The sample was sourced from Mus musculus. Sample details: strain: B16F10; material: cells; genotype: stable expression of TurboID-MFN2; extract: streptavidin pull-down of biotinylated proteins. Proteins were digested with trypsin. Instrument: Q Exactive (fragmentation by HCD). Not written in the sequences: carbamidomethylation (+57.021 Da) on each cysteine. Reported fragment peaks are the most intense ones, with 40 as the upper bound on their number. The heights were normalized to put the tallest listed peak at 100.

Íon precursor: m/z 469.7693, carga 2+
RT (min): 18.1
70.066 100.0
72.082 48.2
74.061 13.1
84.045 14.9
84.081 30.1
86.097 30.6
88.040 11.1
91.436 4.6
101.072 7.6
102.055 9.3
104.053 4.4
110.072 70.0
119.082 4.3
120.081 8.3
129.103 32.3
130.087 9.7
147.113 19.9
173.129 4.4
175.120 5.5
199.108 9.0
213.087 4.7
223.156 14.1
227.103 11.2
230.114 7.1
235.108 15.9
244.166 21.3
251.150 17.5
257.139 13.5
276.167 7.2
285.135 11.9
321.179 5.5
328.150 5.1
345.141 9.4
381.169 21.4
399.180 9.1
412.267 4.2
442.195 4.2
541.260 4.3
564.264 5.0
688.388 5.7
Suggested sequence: HLLETTPK
Chance of being right: 40%
Lower-ranked matches: something else (prob. 60%)
Observed mass: 937.524 Da
Interpreted peaks: immonium P 70.066, immonium T 74.061, immonium E-18 84.045, immonium K-17 84.081, immonium L/I 86.097, immonium E 102.055, immonium H 110.072, y1-18 129.103, y1-17 130.087, y1 147.113, int TP 199.108, a2 223.156, y2 244.166, b2 251.150, y6 688.388